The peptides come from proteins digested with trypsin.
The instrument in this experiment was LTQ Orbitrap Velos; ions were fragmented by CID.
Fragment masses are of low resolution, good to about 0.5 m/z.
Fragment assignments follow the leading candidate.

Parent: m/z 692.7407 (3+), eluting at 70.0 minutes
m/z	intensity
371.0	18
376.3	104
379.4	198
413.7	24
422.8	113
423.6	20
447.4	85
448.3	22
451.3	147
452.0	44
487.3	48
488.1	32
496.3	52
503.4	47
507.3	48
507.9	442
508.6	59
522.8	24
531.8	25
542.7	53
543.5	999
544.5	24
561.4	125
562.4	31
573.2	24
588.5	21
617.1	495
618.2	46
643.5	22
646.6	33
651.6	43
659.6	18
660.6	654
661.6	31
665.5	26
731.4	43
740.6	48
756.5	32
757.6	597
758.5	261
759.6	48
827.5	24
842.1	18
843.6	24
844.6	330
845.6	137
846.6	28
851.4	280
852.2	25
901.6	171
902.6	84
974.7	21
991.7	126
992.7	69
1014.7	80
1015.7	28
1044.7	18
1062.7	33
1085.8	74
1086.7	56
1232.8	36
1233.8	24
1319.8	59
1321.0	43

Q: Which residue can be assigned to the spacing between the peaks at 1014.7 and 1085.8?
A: Observed difference: 71.1. Matching residue: alanine (A). Residue mass: 71.0.

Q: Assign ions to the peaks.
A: y1+ +K[TMT6plex] at 376.3, y2+ +A at 447.4, y3+ +N at 561.4, y5+ +PV at 757.6, y5++ at 379.4, y7+ +FS at 991.7, y7++ at 496.3, y8+ +A at 1062.7, y8++ at 531.8, y9++ +L at 588.5, b3+ +[TMT6plex]-ATT at 503.4, b5+ +DL at 731.4, b7+ +LG at 901.6, b7++ at 451.3, b8+ +L at 1014.7, b8++ at 507.9, b9+ +A at 1085.8, b9++ at 543.5, b11+ +FS at 1319.8, b15++ at 851.4, y4-NH3+ at 643.5, y5-NH3+ at 740.6, y7-NH3+ at 974.7, y6++ or b6++ at 422.8, y10++ or b10++ at 617.1, b11++ or y4+ at 660.6, y6+ or b6+ at 844.6, y2+ M+1 at 448.3, y3+ M+1 at 562.4, b7+ M+1 at 902.6, y7+ M+1 at 992.7, b8+ M+1 at 1015.7, b9+ M+1 at 1086.7, b11+ M+1 at 1321.0

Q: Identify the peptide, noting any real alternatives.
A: [TMT6plex]-ATTDLLGLAFSPVNAK[TMT6plex] - confident, 99%

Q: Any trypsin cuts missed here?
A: Zero.

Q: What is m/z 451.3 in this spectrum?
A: That peak, m/z 451.3, is b7++: the first 7 residues (ATTDLLG), charge 2+.

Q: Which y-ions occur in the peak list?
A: y1, y2, y3, y5, y7, y8 and y9.

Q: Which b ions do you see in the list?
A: b3, b5, b7, b8, b9, b11 and b15.